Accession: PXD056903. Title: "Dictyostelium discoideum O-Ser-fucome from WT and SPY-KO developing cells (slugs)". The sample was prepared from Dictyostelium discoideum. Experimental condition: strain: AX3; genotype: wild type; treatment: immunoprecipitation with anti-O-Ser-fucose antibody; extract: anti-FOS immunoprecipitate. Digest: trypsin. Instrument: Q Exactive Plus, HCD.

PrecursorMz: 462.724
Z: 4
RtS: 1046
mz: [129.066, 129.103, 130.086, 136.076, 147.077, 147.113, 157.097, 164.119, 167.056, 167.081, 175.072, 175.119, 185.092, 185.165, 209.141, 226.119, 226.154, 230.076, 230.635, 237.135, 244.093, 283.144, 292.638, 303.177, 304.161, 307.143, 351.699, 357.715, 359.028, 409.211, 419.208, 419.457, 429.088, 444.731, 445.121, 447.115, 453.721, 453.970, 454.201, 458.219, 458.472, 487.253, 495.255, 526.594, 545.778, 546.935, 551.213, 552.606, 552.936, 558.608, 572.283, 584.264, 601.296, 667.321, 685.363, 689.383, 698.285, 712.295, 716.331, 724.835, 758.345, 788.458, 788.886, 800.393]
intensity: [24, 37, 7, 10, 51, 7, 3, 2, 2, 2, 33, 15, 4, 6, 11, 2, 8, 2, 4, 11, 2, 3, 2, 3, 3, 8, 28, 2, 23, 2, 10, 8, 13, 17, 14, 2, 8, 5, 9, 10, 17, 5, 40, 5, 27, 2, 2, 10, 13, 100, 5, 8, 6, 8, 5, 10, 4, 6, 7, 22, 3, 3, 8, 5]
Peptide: SSPKDNETTADLERER, probability 0.99
Chemical formula: C73H122N24O32
Theoretical neutral mass: 1846.8657 Da
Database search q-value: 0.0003
Source protein: Nuclear pore protein (nup62, Q86IX4)
Location: 612-627
Precursor neutral mass: 1846.867 Da
Residues the ladder does not order: N6-E7, L12-E13
Annotation: a2 (147.077), internal SP-CO (157.097), internal SP-H2O (167.081), b2 (175.072), y1 (175.119), internal SP (185.092), internal PK (226.154), internal DN (230.076), y3++ (230.635), internal NE (244.093), y2 (304.161), y5++ (351.699), y6++ (409.211), y14++++ (419.208), y14++++ isotope (419.457), y7++ (444.731), p-H2O++++ (458.219), p-NH3++++ (458.472), y8++ (495.255), y9++ (545.778), y14+++ (558.608), y4-NH3 (572.283), internal PKDNE (584.264), y10-H2O++ (601.296), y11++ (667.321), y5-NH3 (685.363), y12++ (724.835), y13++ (788.886), y6-NH3 (800.393)